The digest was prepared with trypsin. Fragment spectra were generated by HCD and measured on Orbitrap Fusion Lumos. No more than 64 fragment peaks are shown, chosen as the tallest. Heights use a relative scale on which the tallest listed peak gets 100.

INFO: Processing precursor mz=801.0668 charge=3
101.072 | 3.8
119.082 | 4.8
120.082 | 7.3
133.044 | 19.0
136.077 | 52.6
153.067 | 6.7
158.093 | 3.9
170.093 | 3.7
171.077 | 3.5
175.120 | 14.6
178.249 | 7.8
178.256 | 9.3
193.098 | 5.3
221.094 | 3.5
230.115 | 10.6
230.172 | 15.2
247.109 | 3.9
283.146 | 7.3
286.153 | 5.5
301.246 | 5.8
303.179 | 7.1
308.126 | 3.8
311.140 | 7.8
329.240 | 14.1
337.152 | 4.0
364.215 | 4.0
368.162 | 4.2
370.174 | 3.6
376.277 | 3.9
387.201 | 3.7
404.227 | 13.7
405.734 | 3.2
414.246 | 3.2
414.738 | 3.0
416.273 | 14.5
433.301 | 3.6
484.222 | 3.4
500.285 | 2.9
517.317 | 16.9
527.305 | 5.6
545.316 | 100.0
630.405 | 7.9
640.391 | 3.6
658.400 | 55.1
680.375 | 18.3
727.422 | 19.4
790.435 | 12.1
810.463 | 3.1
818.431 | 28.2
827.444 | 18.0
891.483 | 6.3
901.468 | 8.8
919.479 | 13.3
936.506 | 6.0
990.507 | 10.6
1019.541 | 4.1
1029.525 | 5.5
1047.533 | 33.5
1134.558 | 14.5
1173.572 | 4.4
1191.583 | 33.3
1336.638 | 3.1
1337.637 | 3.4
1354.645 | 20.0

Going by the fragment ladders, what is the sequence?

Converting the precursor at m/z 801.0668 (3+) to neutral mass gives 2400.179 Da.

The y ladder begins at 19.018 (water plus a proton) and is read from the C-terminus:
y1 175.120: +156.102 = R
y2 303.179: +128.059 = Q
y3 404.227: +101.048 = T
y4 517.317: +113.090 = L/I
y5 680.375: +163.058 = Y
y6 827.444: +147.069 = F
y7 990.507: +163.063 = Y
y9 1134.558: +144.051 = possibly G + S (order not shown)
y10 1191.583: +57.025 = G
From the last y ion up to MH+: 1209.60 = a gap, not read here

We read the b series from the N-terminus, starting from a proton (1.007):
b1 329.240: +328.233 = V with the terminal +229.16
b2 416.273: +87.033 = S
b3 545.316: +129.043 = E
b4 658.400: +113.084 = L/I
b5 818.431: +160.031 = C(+57.02)
b6 919.479: +101.048 = T
b7 1047.533: +128.054 = Q
b? 1354.645: +307.112 = possibly C(+57.02) + F (order not shown)

Between the cleavages of b 1047.533 and y 1191.583, by the precursor mass: 163.08 = Y
Between the cleavages of b 1354.645 and y 1134.558, by the precursor mass: 87.01 = S
Between the cleavages of b 1354.645 and y 990.507, by the precursor mass: 57.04 = G

Calculated mass 2400.162 Da; matched peptide [+229.1629]-VSEIC[+57.0215]TQYGSGYFYLTQR. Note that the steps do not separate L from I.

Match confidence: 99%
Identified fragments:
  101.072 Imm-Q
  120.082 Imm-F
  133.044 Imm-C(cam)
  136.077 Imm-Y
  158.093 y1-NH3
  175.120 y1
  193.098 int YG-CO
  221.094 int YG
  230.115 int TQ
  230.172 tag ion
  283.146 int YF-CO
  286.153 y2-NH3
  301.246 a1
  303.179 y2
  308.126 int YGS
  311.140 int YF
  329.240 b1
  368.162 int GYF
  387.201 y3-NH3
  404.227 y3
  416.273 b2
  500.285 y4-NH3
  517.317 y4
  527.305 b3-H2O
  545.316 b3
  630.405 a4
  640.391 b4-H2O
  658.400 b4
  680.375 y5
  790.435 a5
  818.431 b5
  827.444 y6
  891.483 a6
  901.468 b6-H2O
  919.479 b6
  990.507 y7
  1019.541 a7
  1029.525 b7-H2O
  1047.533 b7
  1134.558 y9
  1173.572 y10-H2O
  1191.583 y10
  1336.638 b10-H2O
  1337.637 b10-NH3
  1354.645 b10